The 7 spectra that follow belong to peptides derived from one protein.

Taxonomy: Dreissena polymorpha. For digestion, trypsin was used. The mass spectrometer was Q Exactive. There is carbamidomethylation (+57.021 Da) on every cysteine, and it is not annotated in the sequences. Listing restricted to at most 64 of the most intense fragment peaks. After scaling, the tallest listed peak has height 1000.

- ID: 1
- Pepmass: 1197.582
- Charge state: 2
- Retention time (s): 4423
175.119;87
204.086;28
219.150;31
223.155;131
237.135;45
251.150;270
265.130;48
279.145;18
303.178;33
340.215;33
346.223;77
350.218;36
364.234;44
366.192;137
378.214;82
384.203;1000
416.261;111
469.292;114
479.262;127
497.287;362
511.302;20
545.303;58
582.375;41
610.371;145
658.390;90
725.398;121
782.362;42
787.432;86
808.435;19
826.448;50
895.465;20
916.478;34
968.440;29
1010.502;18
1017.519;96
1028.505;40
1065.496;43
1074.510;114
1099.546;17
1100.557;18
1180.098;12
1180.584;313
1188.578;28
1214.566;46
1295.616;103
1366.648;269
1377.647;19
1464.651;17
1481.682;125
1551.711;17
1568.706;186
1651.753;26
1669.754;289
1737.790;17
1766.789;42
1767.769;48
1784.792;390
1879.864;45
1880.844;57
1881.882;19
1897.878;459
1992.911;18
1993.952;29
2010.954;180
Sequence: FVHLLDTSDADYTEELELQR
Match confidence: 99%
Runners-up: none
Explained peaks: 175.119 [y1 +R], 303.178 [y2 +Q], 416.261 [y3 +L], 545.303 [y4 +E], 658.390 [y5 +L], 787.432 [y6 +E], 916.478 [y7 +E], 1017.519 [y8 +T], 1180.584 [y9 +Y], 1295.616 [y10 +D], 1366.648 [y11 +A], 1481.682 [y12 +D], 1568.706 [y13 +S], 1669.754 [y14 +T], 1784.792 [y15 +D], 1897.878 [y16 +L], 2010.954 [y17 +L], 1074.510 [y18²⁺ +H], 384.203 [b3 +FVH], 497.287 [b4 +L], 610.371 [b5 +L], 725.398 [b6 +D], 826.448 [b7 +T], 1028.505 [b9 +SD], 1099.546 [b10 +A], 1214.566 [b11 +D], 1377.647 [b12 +Y], 1464.651 [y12-NH3], 1651.753 [y14-H2O], 1766.789 [y15-H2O], 1767.769 [y15-NH3], 1879.864 [y16-H2O], 1880.844 [y16-NH3], 1065.496 [y18-H2O²⁺], 366.192 [b3-H2O], 808.435 [b7-H2O], 895.465 [b8-H2O], 1010.502 [b9-H2O], 219.150 [a2], 469.292 [a4], 582.375 [a5], 1188.578 [precursor-H2O²⁺], 223.155 [internal HL-CO], 237.135 [internal VH], 251.150 [internal HL], 350.218 [internal VHL], 364.234 [internal HLL], 479.262 [internal HLLD], 1100.557 [b10 isotope]

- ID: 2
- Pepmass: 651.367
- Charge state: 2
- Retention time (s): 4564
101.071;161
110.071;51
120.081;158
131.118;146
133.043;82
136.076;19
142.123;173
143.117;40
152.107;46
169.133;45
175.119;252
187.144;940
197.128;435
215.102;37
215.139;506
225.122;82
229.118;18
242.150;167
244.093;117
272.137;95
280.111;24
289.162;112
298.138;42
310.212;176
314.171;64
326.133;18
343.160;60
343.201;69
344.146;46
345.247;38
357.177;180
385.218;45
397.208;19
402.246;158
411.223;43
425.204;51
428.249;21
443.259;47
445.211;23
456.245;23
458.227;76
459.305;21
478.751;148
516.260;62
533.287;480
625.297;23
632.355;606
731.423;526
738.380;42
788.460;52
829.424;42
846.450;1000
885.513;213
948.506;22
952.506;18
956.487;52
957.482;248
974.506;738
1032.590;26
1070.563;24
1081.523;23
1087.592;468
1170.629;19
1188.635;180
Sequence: ITLQDVVMLNR
Match confidence: 99%
Runners-up: none
Explained peaks: 175.119 [y1 +R], 289.162 [y2 +N], 402.246 [y3 +L], 533.287 [y4 +M], 632.355 [y5 +V], 731.423 [y6 +V], 846.450 [y7 +D], 974.506 [y8 +Q], 1087.592 [y9 +L], 1188.635 [y10 +T], 215.139 [b2 +IT], 272.137 [y2-NH3], 385.218 [y3-NH3], 516.260 [y4-NH3], 829.424 [y7-NH3], 957.482 [y8-NH3], 478.751 [y8-H2O²⁺], 1070.563 [y9-NH3], 1170.629 [y10-H2O], 197.128 [b2-H2O], 310.212 [b3-H2O], 187.144 [a2], 215.102 [internal DV], 242.150 [internal LQ], 244.093 [internal QD], 314.171 [internal DVV], 343.160 [internal QDV], 357.177 [internal LQD], 445.211 [internal DVVM], 456.245 [internal LQDV], 458.227 [internal TLQD], 101.071 [immonium Q]

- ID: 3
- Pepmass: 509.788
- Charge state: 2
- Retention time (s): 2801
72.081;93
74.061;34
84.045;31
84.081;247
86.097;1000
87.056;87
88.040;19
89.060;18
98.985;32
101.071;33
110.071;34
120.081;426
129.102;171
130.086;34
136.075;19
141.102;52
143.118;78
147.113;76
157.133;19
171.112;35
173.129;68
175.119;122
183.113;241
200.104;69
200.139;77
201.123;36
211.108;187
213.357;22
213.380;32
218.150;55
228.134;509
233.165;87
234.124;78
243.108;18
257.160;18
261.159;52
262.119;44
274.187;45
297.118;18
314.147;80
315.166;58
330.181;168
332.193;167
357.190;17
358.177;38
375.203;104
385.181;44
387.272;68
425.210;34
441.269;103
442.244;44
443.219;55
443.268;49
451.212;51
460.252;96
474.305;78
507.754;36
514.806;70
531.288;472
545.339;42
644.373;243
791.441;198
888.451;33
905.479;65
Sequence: LNFLAQNAK
Match confidence: 99%
Runners-up: none
Explained peaks: 147.113 [y1 +K], 218.150 [y2 +A], 332.193 [y3 +N], 460.252 [y4 +Q], 531.288 [y5 +A], 644.373 [y6 +L], 791.441 [y7 +F], 905.479 [y8 +N], 228.134 [b2 +LN], 375.203 [b3 +F], 129.102 [y1-H2O], 130.086 [y1-NH3], 201.123 [y2-NH3], 315.166 [y3-NH3], 442.244 [y4-H2O], 888.451 [y8-NH3], 211.108 [b2-NH3], 357.190 [b3-H2O], 358.177 [b3-NH3], 200.139 [a2], 200.104 [internal AQ], 233.165 [internal FL-CO], 234.124 [internal NF-CO], 243.108 [internal QN], 261.159 [internal FL], 262.119 [internal NF], 314.147 [internal AQN], 385.181 [internal AQNA], 84.045 [immonium Q-NH3], 84.081 [immonium K-NH3], 86.097 [immonium L/I], 87.056 [immonium N], 101.071 [immonium Q], 120.081 [immonium F]

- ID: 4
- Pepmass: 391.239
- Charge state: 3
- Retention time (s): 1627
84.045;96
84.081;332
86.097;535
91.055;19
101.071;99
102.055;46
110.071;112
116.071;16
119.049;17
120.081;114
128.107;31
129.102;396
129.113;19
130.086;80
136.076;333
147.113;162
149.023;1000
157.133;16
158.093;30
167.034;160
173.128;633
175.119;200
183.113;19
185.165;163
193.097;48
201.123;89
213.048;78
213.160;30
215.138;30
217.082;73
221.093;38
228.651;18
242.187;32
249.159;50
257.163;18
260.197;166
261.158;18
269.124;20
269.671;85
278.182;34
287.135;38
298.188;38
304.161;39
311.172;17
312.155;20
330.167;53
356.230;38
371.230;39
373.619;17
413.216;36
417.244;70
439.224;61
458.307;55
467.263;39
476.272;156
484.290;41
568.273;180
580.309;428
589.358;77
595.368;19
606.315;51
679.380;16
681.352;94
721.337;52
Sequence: VKQQVISEIK
Match confidence: 99%
Runners-up: none
Explained peaks: 147.113 [y1 +K], 260.197 [y2 +I], 476.272 [y4 +SE], 589.358 [y5 +I], 356.230 [b3 +VKQ], 484.290 [b4 +Q], 129.102 [y1-H2O], 130.086 [y1-NH3], 242.187 [y2-H2O], 371.230 [y3-H2O], 467.263 [b4-NH3], 84.045 [immonium E-H2O], 84.081 [immonium K-NH3], 86.097 [immonium L/I], 101.071 [immonium Q], 102.055 [immonium E]

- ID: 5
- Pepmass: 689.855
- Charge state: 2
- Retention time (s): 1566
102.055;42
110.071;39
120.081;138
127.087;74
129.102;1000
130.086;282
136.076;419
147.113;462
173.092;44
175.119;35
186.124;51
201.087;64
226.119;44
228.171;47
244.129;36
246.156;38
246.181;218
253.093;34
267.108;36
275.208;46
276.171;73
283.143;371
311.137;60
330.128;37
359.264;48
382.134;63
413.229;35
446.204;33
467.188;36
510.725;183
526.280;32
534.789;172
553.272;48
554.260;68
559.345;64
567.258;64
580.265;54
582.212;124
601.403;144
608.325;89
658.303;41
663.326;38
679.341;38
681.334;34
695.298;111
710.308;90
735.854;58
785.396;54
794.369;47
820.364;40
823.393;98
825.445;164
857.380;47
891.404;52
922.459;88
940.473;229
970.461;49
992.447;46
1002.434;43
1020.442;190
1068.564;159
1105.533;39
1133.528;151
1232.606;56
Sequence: YFKDHEAEIVK
Match confidence: 99%
Runners-up: none
Explained peaks: 147.113 [y1 +K], 246.181 [y2 +V], 359.264 [y3 +I], 559.345 [y5 +AE], 825.445 [y7 +HE], 413.229 [y7²⁺], 940.473 [y8 +D], 1068.564 [y9 +K], 534.789 [y9²⁺], 608.325 [y10²⁺ +F], 311.137 [b2 +YF], 554.260 [b4 +KD], 820.364 [b6 +HE], 891.404 [b7 +A], 446.204 [b7²⁺], 1020.442 [b8 +E], 510.725 [b8²⁺], 1133.528 [b9 +I], 1232.606 [b10 +V], 129.102 [y1-H2O], 130.086 [y1-NH3], 228.171 [y2-H2O], 922.459 [y8-H2O], 526.280 [y9-NH3²⁺], 1002.434 [b8-H2O], 283.143 [a2], 992.447 [a8], 1105.533 [a9], 681.334 [precursor-NH3²⁺], 173.092 [internal EA-CO], 201.087 [internal EA], 244.129 [internal KD], 253.093 [internal DH], 267.108 [internal HE], 276.171 [internal FK], 330.128 [internal EAE], 382.134 [internal DHE], 467.188 [internal HEAE], 102.055 [immonium E], 110.071 [immonium H], 120.081 [immonium F], 136.076 [immonium Y]

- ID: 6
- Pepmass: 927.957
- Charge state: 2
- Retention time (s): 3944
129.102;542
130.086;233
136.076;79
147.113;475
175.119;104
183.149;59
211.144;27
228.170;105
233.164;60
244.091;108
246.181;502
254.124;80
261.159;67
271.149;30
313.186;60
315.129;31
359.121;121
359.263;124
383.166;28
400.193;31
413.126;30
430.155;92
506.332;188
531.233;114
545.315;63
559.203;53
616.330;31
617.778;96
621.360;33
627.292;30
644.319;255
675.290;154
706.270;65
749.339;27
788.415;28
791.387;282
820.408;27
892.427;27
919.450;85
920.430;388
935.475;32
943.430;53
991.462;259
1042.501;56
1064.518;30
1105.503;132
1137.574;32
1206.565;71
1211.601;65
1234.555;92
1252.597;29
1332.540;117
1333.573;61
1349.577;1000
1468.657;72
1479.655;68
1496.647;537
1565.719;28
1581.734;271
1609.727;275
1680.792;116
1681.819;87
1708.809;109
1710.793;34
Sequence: NREMLFEANEDFIVK
Match confidence: 99%
Runners-up: none
Explained peaks: 147.113 [y1 +K], 246.181 [y2 +V], 359.263 [y3 +I], 506.332 [y4 +F], 621.360 [y5 +D], 935.475 [y8 +ANE], 1064.518 [y9 +E], 1211.601 [y10 +F], 271.149 [b2 +NR], 400.193 [b3 +E], 531.233 [b4 +M], 644.319 [b5 +L], 791.387 [b6 +F], 920.430 [b7 +E], 991.462 [b8 +A], 1105.503 [b9 +N], 1234.555 [b10 +E], 617.778 [b10²⁺], 1349.577 [b11 +D], 675.290 [b11²⁺], 1496.647 [b12 +F], 1609.727 [b13 +I], 1708.809 [b14 +V], 129.102 [y1-H2O], 130.086 [y1-NH3], 228.170 [y2-H2O], 254.124 [b2-NH3], 383.166 [b3-NH3], 627.292 [b5-NH3], 1332.540 [b11-NH3], 892.427 [a7], 1468.657 [a12], 1581.734 [a13], 1680.792 [a14], 919.450 [precursor-NH3²⁺], 233.164 [internal LF-CO], 244.091 [internal NE], 261.159 [internal LF], 315.129 [internal EAN], 359.121 [internal NED], 430.155 [internal ANED]

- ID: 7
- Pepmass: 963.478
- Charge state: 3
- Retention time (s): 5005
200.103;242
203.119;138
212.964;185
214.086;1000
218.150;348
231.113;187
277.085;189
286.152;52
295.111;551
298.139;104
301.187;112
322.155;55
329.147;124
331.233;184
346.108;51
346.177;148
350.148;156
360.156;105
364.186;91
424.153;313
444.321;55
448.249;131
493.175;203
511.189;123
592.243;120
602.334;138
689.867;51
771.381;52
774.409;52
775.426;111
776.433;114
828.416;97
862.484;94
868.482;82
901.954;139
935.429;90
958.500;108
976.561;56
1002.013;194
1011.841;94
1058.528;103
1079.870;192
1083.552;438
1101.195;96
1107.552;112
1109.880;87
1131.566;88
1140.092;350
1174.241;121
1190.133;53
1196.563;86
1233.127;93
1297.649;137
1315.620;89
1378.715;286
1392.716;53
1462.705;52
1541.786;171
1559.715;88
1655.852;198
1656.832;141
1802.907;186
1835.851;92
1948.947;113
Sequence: FM[+15.9949]ESVIYSLFNYGSNVREEYLLAK
Match confidence: 99%
Runners-up: none
Explained peaks: 218.150 [y2 +AK], 331.233 [y3 +L], 444.321 [y4 +L], 1378.715 [y12], 689.867 [y12²⁺], 1541.786 [y13 +Y], 1655.852 [y14 +N], 828.416 [y14²⁺], 1802.907 [y15 +F], 901.954 [y15²⁺], 958.500 [y16²⁺ +L], 1002.013 [y17²⁺ +S], 1083.552 [y18²⁺ +Y], 1140.092 [y19²⁺ +I], 1233.127 [y21²⁺ +SV], 1297.649 [y22²⁺ +E], 295.111 [b2 +FM[+15.9949]], 424.153 [b3 +E], 511.189 [b4 +S], 1131.566 [y19-NH3²⁺], 231.113 [b2-CH4SO], 360.156 [b3-CH4SO], 493.175 [b4-H2O], 592.243 [b5-H2O], 277.085 [internal M[+15.9949]E], 286.152 [internal RE], 346.177 [internal IYS-H2O], 364.186 [internal IYS]

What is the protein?
Ras GTPase-activating-like protein IQGAP1 (DPMN_106592, A0A9D4K591).